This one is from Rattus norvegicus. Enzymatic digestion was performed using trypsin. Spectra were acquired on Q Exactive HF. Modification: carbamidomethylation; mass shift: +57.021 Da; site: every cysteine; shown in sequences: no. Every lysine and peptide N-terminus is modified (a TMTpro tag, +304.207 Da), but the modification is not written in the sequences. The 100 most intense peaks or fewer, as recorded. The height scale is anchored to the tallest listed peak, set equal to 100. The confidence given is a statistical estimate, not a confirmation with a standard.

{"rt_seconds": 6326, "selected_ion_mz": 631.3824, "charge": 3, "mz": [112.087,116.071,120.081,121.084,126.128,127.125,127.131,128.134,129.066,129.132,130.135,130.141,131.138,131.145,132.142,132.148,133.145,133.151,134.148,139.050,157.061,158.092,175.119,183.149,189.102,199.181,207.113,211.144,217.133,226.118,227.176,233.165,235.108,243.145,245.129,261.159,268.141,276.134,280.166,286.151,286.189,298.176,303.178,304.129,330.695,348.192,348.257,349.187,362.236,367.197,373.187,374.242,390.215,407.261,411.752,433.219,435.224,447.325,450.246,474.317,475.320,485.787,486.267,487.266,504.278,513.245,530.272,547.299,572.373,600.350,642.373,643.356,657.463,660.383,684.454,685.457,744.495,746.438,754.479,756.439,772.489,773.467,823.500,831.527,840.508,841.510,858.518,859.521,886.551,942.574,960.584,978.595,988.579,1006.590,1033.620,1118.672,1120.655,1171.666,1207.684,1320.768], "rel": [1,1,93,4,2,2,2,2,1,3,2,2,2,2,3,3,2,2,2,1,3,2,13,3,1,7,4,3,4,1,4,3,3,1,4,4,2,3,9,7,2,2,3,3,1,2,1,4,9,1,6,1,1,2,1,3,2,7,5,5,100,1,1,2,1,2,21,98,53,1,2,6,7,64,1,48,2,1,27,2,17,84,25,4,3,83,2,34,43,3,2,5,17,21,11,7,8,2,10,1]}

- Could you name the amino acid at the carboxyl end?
  Arginine (R).

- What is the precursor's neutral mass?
  1891.125 Da. Working: subtract the proton mass 1.00728 from the m/z, then multiply by 3.

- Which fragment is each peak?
  y(1) = 175.12 | y(2) = 303.18 | y(3) = 450.25 | y(4) = 547.30 | y(5) = 660.38 | y(5)²⁺ = 330.70 | y(6) = 773.47 | y(7) = 886.55 | y(8) = 1033.62 | y(9) = 1120.66 | y(10) = 1207.68 | y(11) = 1320.77 | b(1) = 362.24 | b(2) = 475.32 | b(3) = 572.37 | b(4) = 685.46 | b(5) = 772.49 | b(6) = 859.52 | b(7) = 1006.59 | y(1)-NH3 = 158.09 | y(2)-NH3 = 286.15 | y(3)-NH3 = 433.22 | y(4)-NH3 = 530.27 | y(5)-NH3 = 643.36 | y(6)-NH3 = 756.44 | b(5)-H2O = 754.48 | b(6)-H2O = 841.51 | b(7)-H2O = 988.58 | a(2) = 447.33 | a(4) = 657.46 | a(5) = 744.50 | a(6) = 831.53 | a(7) = 978.60 | internal-LP-CO = 183.15 | internal-LI-CO = 199.18 | internal-SF-CO = 207.11 | internal-LP = 211.14 | internal-PF-CO = 217.13 | internal-LI = 227.18 | internal-FL-CO = 233.17 | internal-SF = 235.11 | internal-PF = 245.13 | internal-FL = 261.16 | internal-FQ = 276.13 | internal-PLS-H2O = 280.17 | internal-PLS = 298.18 | internal-SFL = 348.19 | internal-PFQ = 373.19 | internal-FLI = 374.24 | internal-LSSF = 435.22 | internal-LPFQ = 486.27 | imm. R-NH3 = 112.09 | imm. F = 120.08 | tag reporter = 126.13 | tag reporter = 127.13 | tag reporter = 127.13 | tag reporter = 128.13 | tag reporter = 129.13 | tag reporter = 130.14 | tag reporter = 130.14 | tag reporter = 131.14 | tag reporter = 131.15 | tag reporter = 132.14 | tag reporter = 132.15 | tag reporter = 133.15 | tag reporter = 133.15 | tag reporter = 134.15 | imm. F iso1 = 121.08

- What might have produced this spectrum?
  GLPLSSFLILPFQR
Confidence: 99%

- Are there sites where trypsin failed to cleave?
  No site was missed.

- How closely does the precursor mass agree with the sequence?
  The computed m/z is 631.3825; the error is therefore -0.1 ppm.

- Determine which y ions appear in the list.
  y1, y2, y3, y4, y5, y6, y7, y8, y9, y10 and y11.